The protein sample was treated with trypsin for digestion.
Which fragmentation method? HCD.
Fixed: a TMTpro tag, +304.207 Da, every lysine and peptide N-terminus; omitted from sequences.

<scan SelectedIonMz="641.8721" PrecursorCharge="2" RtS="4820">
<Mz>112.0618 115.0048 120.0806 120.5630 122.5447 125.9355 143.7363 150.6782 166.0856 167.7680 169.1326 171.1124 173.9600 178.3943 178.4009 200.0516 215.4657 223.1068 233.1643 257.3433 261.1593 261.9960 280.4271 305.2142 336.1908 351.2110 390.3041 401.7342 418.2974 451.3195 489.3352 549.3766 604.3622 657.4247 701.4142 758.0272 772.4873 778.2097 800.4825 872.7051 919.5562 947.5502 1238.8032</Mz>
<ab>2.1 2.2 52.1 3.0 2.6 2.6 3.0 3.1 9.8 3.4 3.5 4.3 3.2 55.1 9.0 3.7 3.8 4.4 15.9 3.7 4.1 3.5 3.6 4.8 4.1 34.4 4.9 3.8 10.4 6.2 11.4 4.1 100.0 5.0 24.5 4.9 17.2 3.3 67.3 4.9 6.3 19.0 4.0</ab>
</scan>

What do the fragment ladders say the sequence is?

Precursor neutral mass is 1281.730 Da (m/z 641.8721, charge state 2+).

y ions, from the C-terminus, starting at water plus a proton (19.018):
y1 166.0856: +147.0678 = F
y2 223.1068: +57.0212 = G
y3 336.1908: +113.0840 = L/I
Gap from the last y ion to MH+: 946.55 = residues not identified by this step

For the b series, read from the N-terminus and start from a proton (1.007):
b1 418.2974: +417.2901 = L/I with the terminal +304.21
b2 489.3352: +71.0378 = A
b3 604.3622: +115.0270 = D
b4 701.4142: +97.0520 = P
b5 800.4825: +99.0683 = V
b6 947.5502: +147.0677 = F
End of the b ladder to MH+ - H2O: 317.18 = residues not identified by this step

Sequence matched: IADPVFIGF (theoretical mass 1281.729 Da). Note that the steps do not separate L from I.

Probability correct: 99%
Matched peaks: imm F 120.0806, y1 166.0856, int(IG) 171.1124, y2 223.1068, int(FI-CO) 233.1643, int(FI) 261.1593, intact tag 305.2142, y3 336.1908, a1 390.3041, b1 418.2974, b2 489.3352, b3 604.3622, b4 701.4142, a5 772.4873, b5 800.4825, a6 919.5562, b6 947.5502